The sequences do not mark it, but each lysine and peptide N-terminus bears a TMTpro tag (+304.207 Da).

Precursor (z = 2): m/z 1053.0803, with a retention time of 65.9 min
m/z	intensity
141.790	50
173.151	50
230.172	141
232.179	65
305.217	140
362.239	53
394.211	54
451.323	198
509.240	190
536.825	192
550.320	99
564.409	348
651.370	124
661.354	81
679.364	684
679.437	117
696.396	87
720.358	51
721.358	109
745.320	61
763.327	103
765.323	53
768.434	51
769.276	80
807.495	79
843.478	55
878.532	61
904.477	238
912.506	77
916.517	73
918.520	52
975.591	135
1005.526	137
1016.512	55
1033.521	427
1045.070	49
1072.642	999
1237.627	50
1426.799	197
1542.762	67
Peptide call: GTSEPQEPPAQDLK, near certain, 99%
Theoretical neutral mass: 2104.1297 Da
Error: +7.7 ppm
Explained intensity: 77%
Backbone bonds with an ion: 11 of 13
Precursor neutral mass: 2104.146 Da
Peak labels:
tag ion: 305.217
b1: 362.239
internal PPAQ: 394.211
y1: 451.323
internal PPAQD: 509.240
y7²⁺: 536.825
b3: 550.320
y2: 564.409
a4: 651.370
b4-H2O: 661.354
b4: 679.364
y3: 679.437
y4: 807.495
y5: 878.532
b6: 904.477
y6: 975.591
a7: 1005.526
b7: 1033.521
y7: 1072.642
y10: 1426.799

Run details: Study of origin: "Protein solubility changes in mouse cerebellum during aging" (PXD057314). Biological source: Mus musculus. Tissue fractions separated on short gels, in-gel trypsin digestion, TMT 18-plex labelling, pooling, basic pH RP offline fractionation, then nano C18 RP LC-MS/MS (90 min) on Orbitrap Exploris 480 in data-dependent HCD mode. The sample: run type: fraction series; material: cerebellum; fraction: 42. Digestion enzyme: trypsin. Instrument and fragmentation method: Orbitrap Exploris 480, HCD.